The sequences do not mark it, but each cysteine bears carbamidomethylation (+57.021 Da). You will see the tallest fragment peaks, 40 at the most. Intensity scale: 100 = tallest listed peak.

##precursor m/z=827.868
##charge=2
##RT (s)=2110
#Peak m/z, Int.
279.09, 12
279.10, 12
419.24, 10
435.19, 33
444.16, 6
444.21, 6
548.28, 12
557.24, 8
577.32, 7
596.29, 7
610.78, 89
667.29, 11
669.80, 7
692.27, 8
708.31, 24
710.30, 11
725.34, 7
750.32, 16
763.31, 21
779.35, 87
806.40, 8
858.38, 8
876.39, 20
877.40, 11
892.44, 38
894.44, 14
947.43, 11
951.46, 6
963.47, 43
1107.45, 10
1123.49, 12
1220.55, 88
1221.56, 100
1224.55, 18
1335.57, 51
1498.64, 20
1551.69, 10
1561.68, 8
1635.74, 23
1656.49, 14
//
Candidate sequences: {"GVYDPCAIACEPFR": 0.99}
Modified residues: only the fixed ones; Formula: C72H107N19O22S2; Calculated monoisotopic mass: 1653.7279 Da; Explained intensity: 75%; Specificity: one end was not made by the enzyme; Residues whose order the peaks leave open: G1-V2, P12-R14
Peak annotations:
y_3: 419.24
b_4: 435.19
y_4: 548.28
y_10²⁺: 610.78
b_6: 692.27
y_5: 708.31
b_7: 763.31
y_6: 779.35
b_8-H2O: 858.38
b_8: 876.39
y_7: 892.44
b_9: 947.43
y_8: 963.47
b_10: 1107.45
y_9: 1123.49
y_10: 1220.55
y_10 13C: 1221.56
y_11: 1335.57
y_12: 1498.64

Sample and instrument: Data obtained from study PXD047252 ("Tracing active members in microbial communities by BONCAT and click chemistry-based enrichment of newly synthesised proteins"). Species in the dataset: Saccharomyces cerevisiae and Escherichia coli str. K-12 substr. W3110. Sample details: extract: newly synthesised protein eluate (amino acid-blocked streptavidin beads). Protease used: trypsin. Data acquired on Bruker Daltonics timsTOF series.